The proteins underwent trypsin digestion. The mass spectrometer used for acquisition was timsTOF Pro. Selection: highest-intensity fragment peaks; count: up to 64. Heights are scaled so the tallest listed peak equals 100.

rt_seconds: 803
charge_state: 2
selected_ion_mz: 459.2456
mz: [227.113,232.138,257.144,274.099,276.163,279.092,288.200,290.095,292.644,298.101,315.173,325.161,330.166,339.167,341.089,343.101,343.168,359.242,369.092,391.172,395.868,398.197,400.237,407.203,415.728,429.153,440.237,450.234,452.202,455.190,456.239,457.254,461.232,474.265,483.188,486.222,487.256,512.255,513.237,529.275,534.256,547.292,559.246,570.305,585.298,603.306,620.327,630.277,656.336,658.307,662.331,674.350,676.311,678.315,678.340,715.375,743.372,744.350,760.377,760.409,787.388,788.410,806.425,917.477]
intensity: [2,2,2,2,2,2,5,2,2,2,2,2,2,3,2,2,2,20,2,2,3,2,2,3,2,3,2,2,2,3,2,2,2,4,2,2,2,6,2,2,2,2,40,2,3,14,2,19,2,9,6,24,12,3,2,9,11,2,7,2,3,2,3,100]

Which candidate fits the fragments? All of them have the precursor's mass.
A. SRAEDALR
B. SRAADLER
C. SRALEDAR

Best fit: A

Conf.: very strong, 99%
Marked peaks: {"227.113": "b(2)-NH3", "288.200": "y(2)", "315.173": "b(3)", "359.242": "y(3)", "415.728": "y(7)^2", "450.234": "parent-H2O^2", "474.265": "y(4)", "559.246": "b(5)", "585.298": "y(5)-H2O", "603.306": "y(5)", "630.277": "b(6)", "656.336": "y(6)-H2O", "674.350": "y(6)", "715.375": "a(7)", "743.372": "b(7)", "917.477": "parent"}